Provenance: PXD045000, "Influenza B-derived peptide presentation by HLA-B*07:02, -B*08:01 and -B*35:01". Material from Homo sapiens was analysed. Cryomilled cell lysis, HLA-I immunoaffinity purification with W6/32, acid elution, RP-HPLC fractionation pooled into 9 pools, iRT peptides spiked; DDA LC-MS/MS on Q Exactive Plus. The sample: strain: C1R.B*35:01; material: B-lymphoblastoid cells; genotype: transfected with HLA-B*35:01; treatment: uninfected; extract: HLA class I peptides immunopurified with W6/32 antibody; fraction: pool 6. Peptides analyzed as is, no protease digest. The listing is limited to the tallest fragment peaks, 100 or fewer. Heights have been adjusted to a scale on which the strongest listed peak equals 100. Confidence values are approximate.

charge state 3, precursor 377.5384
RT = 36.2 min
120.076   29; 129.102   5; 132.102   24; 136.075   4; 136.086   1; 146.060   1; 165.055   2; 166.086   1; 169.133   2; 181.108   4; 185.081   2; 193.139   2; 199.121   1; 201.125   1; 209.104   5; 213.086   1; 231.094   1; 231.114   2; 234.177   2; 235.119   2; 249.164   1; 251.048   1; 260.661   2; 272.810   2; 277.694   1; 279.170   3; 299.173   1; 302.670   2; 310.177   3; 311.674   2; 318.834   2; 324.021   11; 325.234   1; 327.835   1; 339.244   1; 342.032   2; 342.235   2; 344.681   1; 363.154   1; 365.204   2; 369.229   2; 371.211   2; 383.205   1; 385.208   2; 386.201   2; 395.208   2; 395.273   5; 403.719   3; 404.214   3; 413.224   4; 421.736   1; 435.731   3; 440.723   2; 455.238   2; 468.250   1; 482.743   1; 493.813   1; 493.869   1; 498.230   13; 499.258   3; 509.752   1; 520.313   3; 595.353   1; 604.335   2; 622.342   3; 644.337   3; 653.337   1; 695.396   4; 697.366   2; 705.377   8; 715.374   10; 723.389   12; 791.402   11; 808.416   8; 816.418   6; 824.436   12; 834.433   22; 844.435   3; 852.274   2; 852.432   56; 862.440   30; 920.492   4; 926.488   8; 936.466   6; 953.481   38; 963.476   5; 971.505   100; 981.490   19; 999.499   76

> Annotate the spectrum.
mz,ion
132.102,y(1)
181.108,a(2)
209.104,b(2)
279.170,y(2)
302.670,b(5)-H2O^2
311.674,b(5)^2
365.204,b(3)
604.335,b(5)-H2O
622.342,b(5)
695.396,a(6)
705.377,b(6)-H2O
723.389,b(6)
824.436,a(7)
852.432,b(7)
971.505,a(8)
981.490,b(8)-H2O
999.499,b(8)

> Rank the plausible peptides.
HARKETEFL (very high, 99%)

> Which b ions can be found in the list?
b2, b3, b5, b6, b7 and b8.

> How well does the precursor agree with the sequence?
Expected m/z 377.5366; deviation +4.7 ppm.

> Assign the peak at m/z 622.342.
At m/z 622.342: b(5), corresponding to the first 5 residues (HARKE), charge 1+.

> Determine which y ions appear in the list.
y1 and y2.